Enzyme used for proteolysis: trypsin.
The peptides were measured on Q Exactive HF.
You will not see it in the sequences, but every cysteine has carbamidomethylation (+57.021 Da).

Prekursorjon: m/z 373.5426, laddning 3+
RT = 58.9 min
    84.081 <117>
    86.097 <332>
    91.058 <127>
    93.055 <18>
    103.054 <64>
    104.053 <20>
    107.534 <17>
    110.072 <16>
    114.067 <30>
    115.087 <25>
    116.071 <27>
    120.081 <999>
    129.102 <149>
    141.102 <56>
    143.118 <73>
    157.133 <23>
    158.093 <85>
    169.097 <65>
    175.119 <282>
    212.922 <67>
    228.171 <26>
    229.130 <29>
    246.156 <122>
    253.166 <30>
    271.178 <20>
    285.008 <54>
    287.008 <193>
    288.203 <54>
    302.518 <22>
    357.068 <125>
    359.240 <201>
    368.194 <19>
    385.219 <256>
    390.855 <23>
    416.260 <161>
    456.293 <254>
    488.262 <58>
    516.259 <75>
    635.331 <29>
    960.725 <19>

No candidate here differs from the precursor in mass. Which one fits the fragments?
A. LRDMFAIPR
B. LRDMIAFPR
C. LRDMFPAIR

Best fit: C
Matching the b and y ions to the spectrum gives 4 for A, 3 for B and 6 for C.

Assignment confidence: 99%
Fragment annotation:
120.081  immonium F
86.097  immonium L/I
175.119  y1
385.219  b3
456.293  y4
359.240  y3
158.093  y1-17
516.259  b4
169.097  internal PA
488.262  a4
141.102  internal PA-28
288.203  y2
253.166  b2-17
104.053  immonium M
271.178  y2-17
368.194  b3-17